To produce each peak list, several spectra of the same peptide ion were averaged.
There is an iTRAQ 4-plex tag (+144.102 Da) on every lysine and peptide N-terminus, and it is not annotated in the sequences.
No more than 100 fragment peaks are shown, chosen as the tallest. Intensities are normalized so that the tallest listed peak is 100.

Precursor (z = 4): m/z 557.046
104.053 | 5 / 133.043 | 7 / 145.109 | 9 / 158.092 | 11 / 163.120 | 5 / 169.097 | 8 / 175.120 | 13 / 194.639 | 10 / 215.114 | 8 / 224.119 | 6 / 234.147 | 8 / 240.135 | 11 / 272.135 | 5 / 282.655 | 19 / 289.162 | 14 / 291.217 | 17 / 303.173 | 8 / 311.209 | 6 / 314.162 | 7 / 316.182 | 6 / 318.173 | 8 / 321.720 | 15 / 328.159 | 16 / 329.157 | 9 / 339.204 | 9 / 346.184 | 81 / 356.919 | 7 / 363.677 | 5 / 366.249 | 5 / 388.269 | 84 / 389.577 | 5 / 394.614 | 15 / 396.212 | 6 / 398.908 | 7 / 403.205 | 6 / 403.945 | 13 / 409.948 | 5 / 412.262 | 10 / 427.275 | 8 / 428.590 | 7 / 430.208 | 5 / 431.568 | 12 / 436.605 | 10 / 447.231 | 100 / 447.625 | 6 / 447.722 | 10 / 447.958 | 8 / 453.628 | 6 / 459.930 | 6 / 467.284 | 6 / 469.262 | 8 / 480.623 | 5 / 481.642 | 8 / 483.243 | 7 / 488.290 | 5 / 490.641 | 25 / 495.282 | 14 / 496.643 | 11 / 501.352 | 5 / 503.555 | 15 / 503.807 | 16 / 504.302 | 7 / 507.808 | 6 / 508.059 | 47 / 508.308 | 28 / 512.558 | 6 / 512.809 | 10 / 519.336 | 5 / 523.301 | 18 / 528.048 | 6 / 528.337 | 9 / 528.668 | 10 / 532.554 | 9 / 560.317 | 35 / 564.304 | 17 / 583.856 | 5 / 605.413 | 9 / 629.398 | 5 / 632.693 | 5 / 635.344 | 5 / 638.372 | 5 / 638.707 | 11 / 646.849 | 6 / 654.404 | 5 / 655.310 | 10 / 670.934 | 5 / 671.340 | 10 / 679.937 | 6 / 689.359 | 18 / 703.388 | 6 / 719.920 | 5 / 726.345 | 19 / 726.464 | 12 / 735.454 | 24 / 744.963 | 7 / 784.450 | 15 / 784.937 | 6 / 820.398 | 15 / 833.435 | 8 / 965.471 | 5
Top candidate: RKS[+79.9663]S[+79.9663]KLIMELTGGGR [99%]
Mods: phosphorylation on S3 and phosphorylation on S4
Molecular formula: C80[13C]9H163N26[15N]3O30P2S
Calculated mass: 2224.1530 Da
Intensity explained: 34%
Cleavages seen: 8 of 14
Protein: Myozenin-1 (Myoz1, Q9JK37)
Location: 13-27
Species: Mus musculus
Order not fixed by the main ion series: R1-L6
Ion assignments:
- 104.053: imm M
- 145.109: tag ion
- 158.092: y1-NH3
- 175.120: y1
- 215.114: y2-NH3
- 224.119: y5^2
- 272.135: y3-NH3
- 289.162: y3
- 321.720: b3-H3PO4^2
- 329.157: y4-NH3
- 346.184: y4
- 430.208: y5-NH3
- 431.568: b6^3
- 447.231: y5
- 469.262: b7^3
- 532.554: parent-H3PO4^4
- 560.317: y6
- 646.849: b6^2
- 654.404: b7-H3PO4^2
- 689.359: y7
- 703.388: b7^2
- 719.920: b8-H3PO4^2
- 784.450: b9-H3PO4^2
- 820.398: y8
- 833.435: b9^2

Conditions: The sample comes from Mus musculus. Fragmentation used: HCD.